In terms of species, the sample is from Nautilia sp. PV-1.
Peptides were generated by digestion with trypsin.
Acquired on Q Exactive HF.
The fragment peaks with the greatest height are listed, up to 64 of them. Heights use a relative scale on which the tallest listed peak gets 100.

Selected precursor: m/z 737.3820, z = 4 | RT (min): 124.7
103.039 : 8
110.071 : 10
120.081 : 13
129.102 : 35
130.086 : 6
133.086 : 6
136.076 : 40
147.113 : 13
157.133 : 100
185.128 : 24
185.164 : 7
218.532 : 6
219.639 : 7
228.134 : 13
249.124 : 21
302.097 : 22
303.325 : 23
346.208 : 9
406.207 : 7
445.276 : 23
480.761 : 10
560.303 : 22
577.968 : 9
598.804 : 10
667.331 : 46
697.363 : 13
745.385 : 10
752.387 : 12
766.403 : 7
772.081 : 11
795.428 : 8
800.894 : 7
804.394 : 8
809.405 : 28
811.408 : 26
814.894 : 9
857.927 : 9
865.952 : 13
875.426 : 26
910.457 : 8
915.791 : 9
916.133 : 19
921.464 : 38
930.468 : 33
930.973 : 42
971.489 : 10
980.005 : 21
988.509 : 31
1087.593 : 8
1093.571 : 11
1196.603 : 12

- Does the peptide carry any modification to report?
  Modifications to report: none.

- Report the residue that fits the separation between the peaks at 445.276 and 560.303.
  The residue matching the gap of 115.027 is aspartate (D), residue mass 115.027.

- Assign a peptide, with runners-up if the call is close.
  AIDDAFKNLVEINGIHGNTINHDVQAK, 0.99

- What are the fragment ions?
  110.071 [imm H]; 120.081 [imm F]; 129.102 [y1-H2O]; 130.086 [y1-NH3]; 147.113 [y1]; 157.133 [a2]; 185.128 [b2]; 228.134 [internal-NL]; 302.097 [internal-DDA]; 346.208 [y3]; 406.207 [y7++]; 445.276 [y4]; 560.303 [y5]; 598.804 [y11++]; 667.331 [y12++]; 697.363 [y6]; 752.387 [y14++]; 772.081 [y21+++]; 800.894 [y15-NH3++]; 809.405 [y15++]; 811.408 [y7]; 865.952 [y16++]; 875.426 [b8]; 910.457 [b25+++]; 921.464 [y25+++]; 930.468 [y17++]; 930.973 [y17++ isotope]; 971.489 [b9-NH3]; 980.005 [y18++]; 988.509 [b9]; 1093.571 [y20++]; 1196.603 [y11]